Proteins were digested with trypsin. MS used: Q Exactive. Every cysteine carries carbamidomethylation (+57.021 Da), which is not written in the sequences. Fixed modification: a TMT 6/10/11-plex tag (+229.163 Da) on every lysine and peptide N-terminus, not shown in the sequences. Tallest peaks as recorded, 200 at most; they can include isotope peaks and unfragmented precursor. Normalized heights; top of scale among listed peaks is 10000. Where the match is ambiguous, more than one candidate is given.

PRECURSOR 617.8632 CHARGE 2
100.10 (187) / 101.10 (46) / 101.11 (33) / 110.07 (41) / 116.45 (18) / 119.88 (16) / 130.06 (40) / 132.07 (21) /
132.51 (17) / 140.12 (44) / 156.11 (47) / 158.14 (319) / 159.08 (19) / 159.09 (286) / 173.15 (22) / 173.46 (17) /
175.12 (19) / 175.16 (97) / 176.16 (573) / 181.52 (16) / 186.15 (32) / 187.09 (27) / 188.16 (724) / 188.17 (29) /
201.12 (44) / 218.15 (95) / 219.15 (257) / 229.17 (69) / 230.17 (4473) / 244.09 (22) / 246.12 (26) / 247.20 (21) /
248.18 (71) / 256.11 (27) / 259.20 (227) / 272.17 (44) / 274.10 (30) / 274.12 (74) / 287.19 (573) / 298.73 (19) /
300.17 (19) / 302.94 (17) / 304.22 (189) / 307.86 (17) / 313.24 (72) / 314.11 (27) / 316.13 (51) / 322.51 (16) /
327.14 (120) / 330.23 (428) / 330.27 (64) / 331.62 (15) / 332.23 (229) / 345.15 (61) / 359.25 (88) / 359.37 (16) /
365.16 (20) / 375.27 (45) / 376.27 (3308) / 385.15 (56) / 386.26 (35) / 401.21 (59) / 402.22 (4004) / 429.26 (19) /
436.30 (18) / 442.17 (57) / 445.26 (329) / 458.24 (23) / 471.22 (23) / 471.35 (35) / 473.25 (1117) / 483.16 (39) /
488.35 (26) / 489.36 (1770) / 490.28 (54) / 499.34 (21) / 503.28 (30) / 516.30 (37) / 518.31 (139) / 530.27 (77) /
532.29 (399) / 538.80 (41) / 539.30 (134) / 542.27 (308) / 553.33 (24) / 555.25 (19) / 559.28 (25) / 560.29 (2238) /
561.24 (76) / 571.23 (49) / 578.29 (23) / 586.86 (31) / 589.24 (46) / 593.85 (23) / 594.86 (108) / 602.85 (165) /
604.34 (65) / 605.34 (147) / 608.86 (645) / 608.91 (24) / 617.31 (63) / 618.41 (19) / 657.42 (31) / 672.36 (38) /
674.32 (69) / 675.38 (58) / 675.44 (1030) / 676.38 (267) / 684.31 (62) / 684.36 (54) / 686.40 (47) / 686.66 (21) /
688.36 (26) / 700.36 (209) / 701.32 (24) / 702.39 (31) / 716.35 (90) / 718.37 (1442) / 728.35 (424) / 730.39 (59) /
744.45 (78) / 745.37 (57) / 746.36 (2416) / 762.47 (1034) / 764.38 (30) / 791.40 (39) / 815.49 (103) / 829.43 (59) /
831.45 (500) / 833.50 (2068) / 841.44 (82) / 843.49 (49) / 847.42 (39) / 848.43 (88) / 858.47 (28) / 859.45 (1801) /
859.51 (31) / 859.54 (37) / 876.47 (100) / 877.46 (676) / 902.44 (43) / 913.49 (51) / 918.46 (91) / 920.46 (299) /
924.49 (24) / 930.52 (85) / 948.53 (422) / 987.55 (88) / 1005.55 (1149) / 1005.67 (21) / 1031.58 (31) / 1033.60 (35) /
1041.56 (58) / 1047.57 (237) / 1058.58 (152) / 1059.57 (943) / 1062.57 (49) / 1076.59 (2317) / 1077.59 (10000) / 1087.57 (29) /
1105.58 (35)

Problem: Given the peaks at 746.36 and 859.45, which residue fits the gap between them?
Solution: Observed 113.09, residue mass 113.08, matched to leucine or isoleucine (L/I).

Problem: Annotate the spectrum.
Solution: 159.08 [internal-AS], 159.09 [immonium W], 230.17 [intact tag], 246.12 [internal-SW-CO], 256.11 [internal-SW-H2O], 259.20 [a1+], 272.17 [internal-WL-CO], 274.10 [internal-DAS], 274.12 [internal-SW], 287.19 [b1+], 300.17 [internal-WL], 327.14 [internal-ASW-H2O], 345.15 [internal-ASW], 359.25 [y1-NH3+], 376.27 [y1+], 402.22 [b2+], 445.26 [a3+], 458.24 [internal-ASWL], 471.35 [y2-H2O+], 473.25 [b3+], 489.36 [y2+], 532.29 [a4+], 542.27 [b4-H2O+], 560.29 [b4+], 608.86 [parent-H2O++], 657.42 [y3-H2O+], 675.44 [y3+], 718.37 [a5+], 728.35 [b5-H2O+], 744.45 [y4-H2O+], 746.36 [b5+], 762.47 [y4+], 815.49 [y5-H2O+], 831.45 [a6+], 833.50 [y5+], 841.44 [b6-H2O+], 859.45 [b6+], 930.52 [y6-H2O+], 948.53 [y6+]

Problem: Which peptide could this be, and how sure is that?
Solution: GDASWLK
Estimated confidence: near certain, 99%